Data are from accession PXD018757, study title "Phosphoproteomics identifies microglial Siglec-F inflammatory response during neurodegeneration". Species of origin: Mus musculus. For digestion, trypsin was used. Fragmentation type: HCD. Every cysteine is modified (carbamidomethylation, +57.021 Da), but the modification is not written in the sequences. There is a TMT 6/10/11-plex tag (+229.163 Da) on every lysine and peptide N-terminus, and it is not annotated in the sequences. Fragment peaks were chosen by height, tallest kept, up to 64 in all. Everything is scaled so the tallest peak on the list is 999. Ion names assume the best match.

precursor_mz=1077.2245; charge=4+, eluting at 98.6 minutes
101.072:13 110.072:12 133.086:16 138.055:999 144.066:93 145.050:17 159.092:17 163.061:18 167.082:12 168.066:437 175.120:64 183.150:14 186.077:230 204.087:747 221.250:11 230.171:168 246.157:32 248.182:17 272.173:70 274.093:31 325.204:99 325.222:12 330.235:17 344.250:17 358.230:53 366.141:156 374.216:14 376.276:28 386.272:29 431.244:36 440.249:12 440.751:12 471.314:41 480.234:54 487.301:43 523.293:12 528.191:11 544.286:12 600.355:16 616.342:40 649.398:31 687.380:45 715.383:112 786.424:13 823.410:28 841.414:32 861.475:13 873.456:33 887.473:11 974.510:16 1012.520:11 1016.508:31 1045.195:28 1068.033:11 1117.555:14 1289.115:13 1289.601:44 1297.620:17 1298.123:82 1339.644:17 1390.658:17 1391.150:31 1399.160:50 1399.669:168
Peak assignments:
175.12	y1 +R
246.16	y2 +A
374.22	y3 +Q
487.30	y4 +L
616.34	y5 +E
687.38	y6 +A
873.46	y7 +W
974.51	y8 +T
358.23	b1 +Q
471.31	b2 +L
600.36	b3 +E
715.38	b4 +D
786.42	b5 +A
887.47	b6 +T
1016.51	b7 +E
1117.56	b8 +T
330.24	a1
138.06	oxonium HexNAc fragment
144.07	oxonium HexNAc fragment
168.07	oxonium HexNAc-2H2O
186.08	oxonium HexNAc-H2O
204.09	oxonium HexNAc
366.14	oxonium HexHexNAc
528.19	oxonium Hex2HexNAc
1297.62	Y0(2+)
1399.16	Y1(2+)
101.07	imm(Q)
159.09	imm(W)
230.17	tag ion
Peptide matches:
  QLEDATETTCNQTWAELQAR plus an N-glycan near 1712 Da; its composition is open [probable]